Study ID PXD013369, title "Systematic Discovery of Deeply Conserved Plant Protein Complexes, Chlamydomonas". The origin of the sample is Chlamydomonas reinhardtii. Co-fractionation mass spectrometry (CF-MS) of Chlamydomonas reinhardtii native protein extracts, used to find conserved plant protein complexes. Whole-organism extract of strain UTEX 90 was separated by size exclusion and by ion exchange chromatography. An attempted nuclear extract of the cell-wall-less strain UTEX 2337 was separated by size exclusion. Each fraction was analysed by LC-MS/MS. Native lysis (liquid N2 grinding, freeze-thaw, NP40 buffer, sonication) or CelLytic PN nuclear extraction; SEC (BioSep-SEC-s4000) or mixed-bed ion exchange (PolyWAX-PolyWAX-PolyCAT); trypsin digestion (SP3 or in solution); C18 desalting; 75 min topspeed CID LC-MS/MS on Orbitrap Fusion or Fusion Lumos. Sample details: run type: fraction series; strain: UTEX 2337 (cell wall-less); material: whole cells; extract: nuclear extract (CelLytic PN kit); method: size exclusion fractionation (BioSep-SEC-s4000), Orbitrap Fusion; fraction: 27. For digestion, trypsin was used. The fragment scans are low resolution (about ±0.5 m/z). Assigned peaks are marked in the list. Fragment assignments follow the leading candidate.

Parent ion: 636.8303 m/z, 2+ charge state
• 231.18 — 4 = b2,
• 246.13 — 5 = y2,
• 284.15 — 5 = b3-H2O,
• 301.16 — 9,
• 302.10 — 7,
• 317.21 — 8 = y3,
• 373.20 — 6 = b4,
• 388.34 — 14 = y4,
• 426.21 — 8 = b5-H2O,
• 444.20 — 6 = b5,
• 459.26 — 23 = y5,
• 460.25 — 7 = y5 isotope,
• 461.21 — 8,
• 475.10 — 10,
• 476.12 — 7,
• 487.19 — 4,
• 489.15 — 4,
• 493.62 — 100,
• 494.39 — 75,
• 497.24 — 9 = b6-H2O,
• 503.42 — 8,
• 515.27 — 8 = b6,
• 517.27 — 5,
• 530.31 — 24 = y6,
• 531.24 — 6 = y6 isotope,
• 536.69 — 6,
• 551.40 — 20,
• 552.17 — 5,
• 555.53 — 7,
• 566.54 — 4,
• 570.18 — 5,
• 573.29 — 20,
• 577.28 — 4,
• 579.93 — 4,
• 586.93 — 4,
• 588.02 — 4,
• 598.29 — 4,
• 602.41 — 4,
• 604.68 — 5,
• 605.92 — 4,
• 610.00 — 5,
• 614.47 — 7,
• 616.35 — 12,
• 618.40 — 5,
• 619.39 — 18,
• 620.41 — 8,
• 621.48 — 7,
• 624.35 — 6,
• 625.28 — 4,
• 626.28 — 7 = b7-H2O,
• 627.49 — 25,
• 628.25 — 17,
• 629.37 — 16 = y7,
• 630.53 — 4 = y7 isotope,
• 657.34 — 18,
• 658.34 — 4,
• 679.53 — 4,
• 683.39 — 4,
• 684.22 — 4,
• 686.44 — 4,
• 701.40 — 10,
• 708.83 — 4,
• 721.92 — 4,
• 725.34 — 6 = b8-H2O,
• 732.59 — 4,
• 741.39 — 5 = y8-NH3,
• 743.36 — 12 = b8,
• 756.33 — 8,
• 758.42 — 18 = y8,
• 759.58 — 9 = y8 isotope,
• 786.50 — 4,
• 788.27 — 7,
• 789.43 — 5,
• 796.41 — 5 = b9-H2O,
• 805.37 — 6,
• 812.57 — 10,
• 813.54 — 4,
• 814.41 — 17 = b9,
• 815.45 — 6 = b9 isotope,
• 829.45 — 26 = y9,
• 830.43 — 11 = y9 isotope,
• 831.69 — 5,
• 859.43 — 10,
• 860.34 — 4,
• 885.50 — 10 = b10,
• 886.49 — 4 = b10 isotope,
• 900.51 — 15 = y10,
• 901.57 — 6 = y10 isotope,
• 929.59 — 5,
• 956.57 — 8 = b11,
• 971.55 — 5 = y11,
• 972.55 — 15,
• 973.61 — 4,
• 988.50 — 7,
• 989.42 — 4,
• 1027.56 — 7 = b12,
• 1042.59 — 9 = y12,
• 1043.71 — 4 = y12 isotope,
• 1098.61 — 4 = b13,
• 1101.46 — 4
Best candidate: TEAAAAEVAAAAAR
Confidence: almost certain
Error: -0.7 ppm
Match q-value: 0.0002
Protein match: non-specific serine/threonine protein kinase (CHLRE_11g477000v5, A0A2K3D8F8)
Protein positions: 653-666
Taxon: Chlamydomonas reinhardtii
Measured neutral mass: 1271.646 Da
Order not shown by the fragments: T1-E2